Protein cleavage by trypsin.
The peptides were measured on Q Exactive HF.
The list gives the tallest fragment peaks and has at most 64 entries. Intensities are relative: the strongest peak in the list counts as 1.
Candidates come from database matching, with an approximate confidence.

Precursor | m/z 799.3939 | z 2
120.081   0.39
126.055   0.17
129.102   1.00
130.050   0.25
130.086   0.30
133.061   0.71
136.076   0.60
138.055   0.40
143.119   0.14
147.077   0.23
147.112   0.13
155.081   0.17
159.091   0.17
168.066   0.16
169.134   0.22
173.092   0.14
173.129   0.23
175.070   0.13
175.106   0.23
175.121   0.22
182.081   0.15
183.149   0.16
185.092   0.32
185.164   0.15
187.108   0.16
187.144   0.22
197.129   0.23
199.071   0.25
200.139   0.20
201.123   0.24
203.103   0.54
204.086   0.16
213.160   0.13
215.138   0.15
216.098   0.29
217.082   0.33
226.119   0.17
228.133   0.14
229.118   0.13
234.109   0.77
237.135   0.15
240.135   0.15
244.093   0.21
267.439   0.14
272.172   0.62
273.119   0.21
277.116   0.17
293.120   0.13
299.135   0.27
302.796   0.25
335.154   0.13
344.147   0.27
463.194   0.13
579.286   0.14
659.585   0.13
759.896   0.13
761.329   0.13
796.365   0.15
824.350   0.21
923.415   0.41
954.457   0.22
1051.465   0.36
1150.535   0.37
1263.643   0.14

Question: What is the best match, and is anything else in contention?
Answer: GDATNLDHVQVLTTN
Posterior probability: 99%

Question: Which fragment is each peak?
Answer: 133.06 (y1); 216.10 (a3); 217.08 (y2-NH3); 234.11 (y2); 244.09 (b3); 335.15 (y3); 824.35 (b8); 923.42 (b9); 1051.47 (b10); 1150.54 (b11); 1263.64 (b12)

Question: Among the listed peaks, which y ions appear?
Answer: y1, y2 and y3.

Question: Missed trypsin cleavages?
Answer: None were missed.

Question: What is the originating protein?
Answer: Yeast cell wall synthesis Kre9/Knh1-like N-terminal domain-containing protein (ALT_9241, A0AAN4PRW2, Aspergillus lentulus), residues 57 to 71; the same sequence is also encoded elsewhere (other genes: 1).